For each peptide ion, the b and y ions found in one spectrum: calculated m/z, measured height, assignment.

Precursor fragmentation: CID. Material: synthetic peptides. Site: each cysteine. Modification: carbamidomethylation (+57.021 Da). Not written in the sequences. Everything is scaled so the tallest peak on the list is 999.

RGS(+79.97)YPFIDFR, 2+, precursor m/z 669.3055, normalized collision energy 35
- 214.130 = 20 b_2+
- 322.187 = 999 y_2+
- 381.128 = 20 b_3+
- 437.214 = 50 y_3+
- 544.192 = 10 b_4+
- 550.298 = 20 y_4+
- 562.744 = 10 y_8++
- 591.255 = 20 y_9++
- 641.244 = 50 b_5+
- 788.313 = 10 b_6+
- 794.420 = 140 y_6+
- 901.397 = 60 b_7+
- 957.483 = 130 y_7+
- 1016.424 = 549 b_8+
- 1124.481 = 30 y_8+
- 1163.492 = 10 b_9+

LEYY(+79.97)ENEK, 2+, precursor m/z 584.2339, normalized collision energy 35
- 243.134 = 250 b_2+
- 390.198 = 20 y_3+
- 406.197 = 30 b_3+
- 463.171 = 220 y_6++
- 519.241 = 40 y_4+
- 527.692 = 40 y_7++
- 649.227 = 30 b_4+
- 762.271 = 160 y_5+
- 778.270 = 10 b_5+
- 925.334 = 999 y_6+
- 1021.355 = 20 b_7+
- 1054.376 = 10 y_7+

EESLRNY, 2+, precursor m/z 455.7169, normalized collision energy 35
- 182.081 = 719 y_1+
- 259.092 = 280 b_2+
- 296.124 = 599 y_2+
- 326.674 = 679 y_5++
- 452.225 = 280 y_3+
- 565.309 = 320 y_4+
- 615.310 = 80 b_5+
- 652.341 = 999 y_5+
- 729.353 = 80 b_6+

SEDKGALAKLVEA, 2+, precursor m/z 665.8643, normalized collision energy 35
- 217.082 = 60 b_2+
- 219.098 = 50 y_2+
- 318.166 = 60 y_3+
- 332.109 = 100 b_3+
- 372.237 = 40 y_7++
- 407.755 = 20 y_8++
- 431.250 = 50 y_4+
- 450.743 = 40 b_9++
- 460.204 = 100 b_4+
- 500.314 = 430 y_10++
- 507.285 = 180 b_10++
- 517.225 = 70 b_5+
- 556.819 = 999 b_11++
- 557.827 = 869 y_11++
- 559.345 = 320 y_5+
- 588.262 = 330 b_6+
- 621.340 = 619 b_12++
- 622.348 = 430 y_12++
- 630.382 = 539 y_6+
- 701.346 = 440 b_7+
- 743.466 = 250 y_7+
- 772.384 = 729 b_8+
- 814.503 = 140 y_8+
- 871.525 = 639 y_9+
- 900.479 = 380 b_9+
- 999.620 = 90 y_10+
- 1013.563 = 330 b_10+
- 1112.631 = 629 b_11+
- 1114.647 = 90 y_11+

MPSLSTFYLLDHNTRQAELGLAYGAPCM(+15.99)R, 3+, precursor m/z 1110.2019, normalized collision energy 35
- 516.249 = 32 b_5+
- 579.238 = 129 y_4+
- 650.275 = 64 y_5+
- 707.296 = 193 y_6+
- 760.366 = 32 b_13++
- 854.917 = 64 y_15++
- 870.360 = 290 y_7+
- 888.941 = 97 b_15++
- 905.440 = 129 y_16++
- 927.428 = 64 b_8+
- 941.397 = 226 y_8+
- 952.970 = 97 b_16++
- 962.462 = 193 y_17++
- 988.488 = 226 b_17++
- 1030.991 = 999 y_18++
- 1040.512 = 64 b_9+
- 1053.010 = 451 b_18++
- 1054.481 = 193 y_9+
- 1138.062 = 129 b_20++
- 1145.047 = 258 y_20++
- 1153.596 = 64 b_10+
- 1194.604 = 483 b_21++
- 1201.589 = 354 y_21++
- 1224.586 = 161 y_11+
- 1230.123 = 677 b_22++
- 1268.623 = 161 b_11+
- 1283.120 = 548 y_22++
- 1311.655 = 451 b_23++
- 1340.165 = 226 b_24++
- 1353.629 = 97 y_12+
- 1356.655 = 354 y_23++
- 1375.684 = 677 b_25++
- 1405.682 = 97 b_12+
- 1407.179 = 193 y_24++
- 1424.666 = 64 y_13+
- 1450.695 = 580 y_25++
- 1507.237 = 129 y_26++
- 1519.725 = 97 b_13+
- 1550.753 = 258 y_27++
- 1599.279 = 161 y_28++

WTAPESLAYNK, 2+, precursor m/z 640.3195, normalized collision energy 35
- 261.156 = 50 y_2+
- 288.134 = 140 b_2+
- 359.171 = 50 b_3+
- 424.219 = 110 y_3+
- 461.237 = 120 y_8++
- 495.256 = 160 y_4+
- 496.756 = 240 y_9++
- 585.267 = 20 b_5+
- 608.340 = 50 y_5+
- 695.372 = 70 y_6+
- 785.383 = 30 b_7+
- 824.415 = 30 y_7+
- 856.420 = 30 b_8+
- 921.468 = 999 y_8+
- 992.505 = 759 y_9+
- 1019.483 = 30 b_9+
- 1093.552 = 70 y_10+
- 1133.526 = 20 b_10+

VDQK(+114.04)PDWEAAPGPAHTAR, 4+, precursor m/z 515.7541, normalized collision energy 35
- 215.103 = 40 b_2+
- 269.480 = 70 y_8+++
- 293.153 = 20 b_4++
- 326.680 = 30 y_6++
- 343.161 = 30 b_3+
- 347.204 = 10 y_3+
- 355.191 = 40 y_7++
- 359.853 = 20 y_11+++
- 399.193 = 40 b_6++
- 403.717 = 999 y_8++
- 421.879 = 200 y_12+++
- 439.236 = 180 y_9++
- 460.221 = 20 y_13+++
- 474.754 = 340 y_10++
- 484.263 = 20 y_4+
- 492.572 = 619 y_14+++
- 539.275 = 150 y_11++
- 555.300 = 10 y_5+
- 556.754 = 150 b_8++
- 571.938 = 10 b_15+++
- 573.285 = 190 y_15+++
- 585.299 = 150 b_4+
- 592.273 = 70 b_9++
- 605.620 = 20 b_16+++
- 615.971 = 290 y_16+++
- 627.791 = 150 b_10++
- 632.315 = 40 y_12++
- 652.353 = 20 y_6+
- 654.314 = 180 y_17+++
- 689.829 = 20 y_13++
- 709.374 = 10 y_7+
- 738.355 = 30 y_14++
- 797.379 = 40 b_6+
- 806.427 = 30 y_8+
- 983.458 = 10 b_7+

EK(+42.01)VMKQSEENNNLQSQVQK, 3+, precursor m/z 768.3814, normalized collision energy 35
- 275.171 = 150 y_2+
- 300.155 = 70 b_2+
- 359.198 = 40 y_6++
- 374.240 = 240 y_3+
- 393.713 = 10 b_6++
- 399.224 = 60 b_3+
- 437.229 = 30 b_7++
- 472.762 = 40 y_8++
- 502.298 = 270 y_4+
- 529.783 = 80 y_9++
- 530.264 = 90 b_4+
- 566.271 = 110 b_9++
- 586.805 = 100 y_10++
- 589.330 = 999 y_5+
- 623.293 = 70 b_10++
- 651.326 = 70 y_11++
- 658.359 = 30 b_5+
- 680.314 = 130 b_11++
- 715.847 = 90 y_12++
- 717.389 = 899 y_6+
- 737.336 = 290 b_12++
- 759.363 = 849 y_13++
- 786.418 = 100 b_6+
- 793.878 = 410 b_13++
- 823.392 = 80 y_14++
- 830.473 = 410 y_7+
- 857.907 = 420 b_14++
- 873.450 = 20 b_7+
- 887.440 = 120 y_15++
- 901.423 = 150 b_15++
- 944.516 = 390 y_8+
- 952.960 = 400 y_16++
- 965.452 = 170 b_16++
- 1002.492 = 500 b_8+
- 1014.986 = 370 b_17++
- 1058.559 = 110 y_9+
- 1079.016 = 460 b_18++
- 1131.535 = 90 b_9+
- 1172.602 = 50 y_10+
- 1245.578 = 60 b_10+
- 1301.644 = 30 y_11+

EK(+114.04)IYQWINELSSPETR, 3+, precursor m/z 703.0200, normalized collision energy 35
- 243.140 = 10 b_3++
- 251.635 = 10 y_4++
- 276.167 = 40 y_2+
- 295.151 = 10 y_5++
- 338.667 = 20 y_6++
- 372.188 = 20 b_2+
- 395.209 = 20 y_7++
- 405.209 = 20 y_3+
- 459.730 = 10 y_8++
- 481.740 = 50 b_6++
- 485.272 = 60 b_3+
- 502.262 = 559 y_4+
- 516.751 = 110 y_9++
- 538.282 = 170 b_7++
- 573.293 = 80 y_10++
- 589.294 = 609 y_5+
- 595.304 = 80 b_8++
- 648.335 = 30 b_4+
- 659.825 = 500 b_9++
- 666.333 = 90 y_11++
- 676.326 = 999 y_6+
- 716.367 = 260 b_10++
- 730.362 = 30 y_12++
- 759.883 = 430 b_11++
- 776.394 = 90 b_5+
- 789.410 = 310 y_7+
- 803.399 = 240 b_12++
- 811.894 = 60 y_13++
- 868.436 = 20 y_14++
- 916.447 = 30 b_14++
- 918.453 = 100 y_8+
- 962.473 = 120 b_6+
- 966.971 = 20 b_15++
- 989.505 = 10 y_15++
- 1032.496 = 230 y_9+
- 1075.557 = 110 b_7+
- 1145.580 = 20 y_10+
- 1189.600 = 20 b_8+
- 1318.643 = 20 b_9+